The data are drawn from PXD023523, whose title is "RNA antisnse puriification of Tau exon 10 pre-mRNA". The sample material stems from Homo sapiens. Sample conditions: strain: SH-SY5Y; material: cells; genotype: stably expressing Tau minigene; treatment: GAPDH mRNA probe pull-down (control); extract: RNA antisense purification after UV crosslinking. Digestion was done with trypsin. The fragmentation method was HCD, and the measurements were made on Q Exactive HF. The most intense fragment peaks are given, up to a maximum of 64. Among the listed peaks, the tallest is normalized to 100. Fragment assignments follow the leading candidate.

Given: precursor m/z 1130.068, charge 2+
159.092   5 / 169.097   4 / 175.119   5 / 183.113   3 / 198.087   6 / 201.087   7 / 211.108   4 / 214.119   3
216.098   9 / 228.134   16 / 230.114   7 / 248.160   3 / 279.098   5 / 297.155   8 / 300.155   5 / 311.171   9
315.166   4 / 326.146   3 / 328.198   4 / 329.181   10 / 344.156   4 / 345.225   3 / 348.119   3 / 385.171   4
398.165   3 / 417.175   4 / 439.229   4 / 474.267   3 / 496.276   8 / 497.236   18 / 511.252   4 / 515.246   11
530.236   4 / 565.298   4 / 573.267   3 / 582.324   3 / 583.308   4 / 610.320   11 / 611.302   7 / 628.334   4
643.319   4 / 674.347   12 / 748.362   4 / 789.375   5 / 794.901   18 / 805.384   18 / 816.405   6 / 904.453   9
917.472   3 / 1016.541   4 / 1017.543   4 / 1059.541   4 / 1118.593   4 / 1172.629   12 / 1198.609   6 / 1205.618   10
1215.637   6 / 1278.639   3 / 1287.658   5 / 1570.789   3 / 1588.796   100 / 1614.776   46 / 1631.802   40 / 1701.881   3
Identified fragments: nothing assigned
Peptide: unknown